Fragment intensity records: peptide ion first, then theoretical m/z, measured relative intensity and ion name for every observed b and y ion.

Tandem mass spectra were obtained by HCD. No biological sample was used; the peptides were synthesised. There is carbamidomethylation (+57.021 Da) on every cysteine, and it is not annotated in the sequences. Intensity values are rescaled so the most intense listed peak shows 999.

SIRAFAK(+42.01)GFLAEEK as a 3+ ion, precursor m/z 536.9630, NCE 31
{147.113, 110} "y(1)"
{201.123, 60} "b(2)"
{276.155, 220} "y(2)"
{295.163, 20} "y(5)^2+"
{357.224, 50} "b(3)"
{368.697, 20} "y(6)^2+"
{405.198, 160} "y(3)"
{408.740, 50} "b(7)^2+"
{428.262, 80} "b(4)"
{437.251, 120} "b(8)^2+"
{476.235, 559} "y(4)"
{482.261, 90} "y(8)^2+"
{575.330, 170} "b(5)"
{589.319, 569} "y(5)"
{646.367, 370} "b(6)"
{704.883, 160} "y(12)^2+"
{736.388, 220} "y(6)"
{793.409, 999} "y(7)"
{816.473, 200} "b(7)"
{873.494, 380} "b(8)"
{963.515, 100} "y(8)"
{1020.562, 130} "b(9)"

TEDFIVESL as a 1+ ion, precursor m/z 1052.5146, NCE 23
{346.124, 100} "b(3)"
{447.245, 130} "y(4)"
{493.193, 629} "b(4)"
{560.329, 90} "y(5)"
{606.277, 999} "b(5)"
{705.345, 989} "b(6)"
{707.397, 80} "y(6)"
{834.388, 819} "b(7)"
{921.420, 539} "b(8)"

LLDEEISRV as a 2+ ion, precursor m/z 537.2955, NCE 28
{227.175, 210} "b(2)"
{274.187, 10} "y(2)"
{342.202, 70} "b(3)"
{361.219, 90} "y(3)"
{471.245, 30} "b(4)"
{474.303, 110} "y(4)"
{478.756, 20} "b(8)^2+"
{480.753, 30} "y(8)^2+"
{600.288, 20} "b(5)"
{603.346, 140} "y(5)"
{732.389, 180} "y(6)"
{847.416, 999} "y(7)"
{960.500, 150} "y(8)"

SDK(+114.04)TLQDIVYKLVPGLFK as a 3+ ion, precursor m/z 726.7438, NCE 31
{147.113, 130} "y(1)"
{203.066, 60} "b(2)"
{294.181, 170} "y(2)"
{445.204, 400} "b(3)"
{451.297, 60} "y(8)^2+"
{451.714, 50} "b(7)^2+"
{532.829, 130} "y(9)^2+"
{546.252, 110} "b(4)"
{561.340, 629} "y(5)"
{582.363, 130} "y(10)^2+"
{638.905, 210} "y(11)^2+"
{660.408, 230} "y(6)"
{696.419, 160} "y(12)^2+"
{760.448, 270} "y(13)^2+"
{773.492, 320} "y(7)"
{816.990, 599} "y(14)^2+"
{867.514, 999} "y(15)^2+"
{901.587, 150} "y(8)"
{902.421, 120} "b(7)"
{988.583, 110} "y(16)^2+"
{1015.505, 100} "b(8)"
{1064.650, 300} "y(9)"
{1114.574, 130} "b(9)"
{1163.719, 140} "y(10)"

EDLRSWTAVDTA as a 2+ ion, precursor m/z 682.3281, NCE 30
{191.103, 629} "y(2)"
{245.077, 50} "b(2)"
{306.130, 160} "y(3)"
{444.714, 90} "b(7)^2+"
{476.235, 20} "y(5)"
{480.233, 120} "b(8)^2+"
{514.262, 80} "b(4)"
{529.767, 50} "b(9)^2+"
{587.280, 40} "b(10)^2+"
{601.294, 40} "b(5)"
{637.804, 60} "b(11)^2+"
{787.373, 150} "b(6)"
{888.421, 350} "b(7)"
{959.458, 999} "b(8)"
{1058.526, 829} "b(9)"
{1173.553, 619} "b(10)"